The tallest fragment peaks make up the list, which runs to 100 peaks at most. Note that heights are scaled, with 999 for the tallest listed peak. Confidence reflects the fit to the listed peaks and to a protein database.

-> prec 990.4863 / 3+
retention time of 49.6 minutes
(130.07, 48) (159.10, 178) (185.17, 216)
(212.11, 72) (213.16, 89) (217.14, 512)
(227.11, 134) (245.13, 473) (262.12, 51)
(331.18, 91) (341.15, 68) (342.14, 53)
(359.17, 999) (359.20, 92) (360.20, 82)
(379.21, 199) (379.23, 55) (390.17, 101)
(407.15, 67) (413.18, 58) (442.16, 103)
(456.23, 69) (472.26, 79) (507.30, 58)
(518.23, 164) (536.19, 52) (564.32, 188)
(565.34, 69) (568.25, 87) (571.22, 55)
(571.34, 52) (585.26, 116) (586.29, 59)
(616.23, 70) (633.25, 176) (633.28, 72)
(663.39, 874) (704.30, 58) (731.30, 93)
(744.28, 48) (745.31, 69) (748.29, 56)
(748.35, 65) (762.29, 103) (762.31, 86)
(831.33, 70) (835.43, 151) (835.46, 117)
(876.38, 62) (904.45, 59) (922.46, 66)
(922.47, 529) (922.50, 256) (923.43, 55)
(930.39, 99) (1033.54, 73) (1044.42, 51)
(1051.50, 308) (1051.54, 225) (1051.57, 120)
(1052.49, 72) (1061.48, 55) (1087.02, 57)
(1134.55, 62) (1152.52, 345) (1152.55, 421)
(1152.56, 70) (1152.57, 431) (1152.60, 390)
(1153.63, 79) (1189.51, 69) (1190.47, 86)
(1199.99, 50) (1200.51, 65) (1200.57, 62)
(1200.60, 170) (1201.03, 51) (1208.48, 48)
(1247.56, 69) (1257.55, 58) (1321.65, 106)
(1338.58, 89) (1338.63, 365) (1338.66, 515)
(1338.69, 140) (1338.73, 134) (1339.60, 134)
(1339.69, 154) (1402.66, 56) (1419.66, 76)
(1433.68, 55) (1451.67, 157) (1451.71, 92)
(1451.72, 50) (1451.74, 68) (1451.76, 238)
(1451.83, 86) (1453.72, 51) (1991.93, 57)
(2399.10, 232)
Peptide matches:
- LVPFNPEYQDESVLWTESGDVGKGFR, 0.99
PTMs: none; Elemental formula: C135H197N33O43; Calculated mass: 2968.4243 Da; Share of listed intensity explained: 41%; Bond coverage: 14 of 25; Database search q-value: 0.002; Residues whose order the peaks leave open: L1-V2, P3-N5, P6-E7, Y8-S12, G19-D20, G24-R26
Interpreted peaks: {"379.21": "y3", "507.30": "y4", "564.32": "y5", "663.39": "y6", "835.43": "y8", "922.47": "y9", "1051.50": "y10", "1152.56": "y11", "1338.66": "y12", "1451.72": "y13", "1087.02": "y19++", "2399.10": "y21", "213.16": "b2", "571.34": "b5", "1419.66": "b12", "904.45": "y9-H2O", "1033.54": "y10-H2O", "1134.55": "y11-H2O", "1321.65": "y12-NH3", "1433.68": "y13-H2O", "1991.93": "y18-H2O", "1402.66": "b12-NH3", "185.17": "a2", "341.15": "int NPE", "359.17": "int PFN", "390.17": "int PEY", "407.15": "int YQD", "456.23": "int PFNP", "518.23": "int PEYQ", "633.25": "int PEYQD", "762.29": "int PEYQDE"}

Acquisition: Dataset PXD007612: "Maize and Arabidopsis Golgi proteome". Organisms in this study: Arabidopsis thaliana and Zea mays. The sample was digested using trypsin. Mass spectrometer: TripleTOF 5600.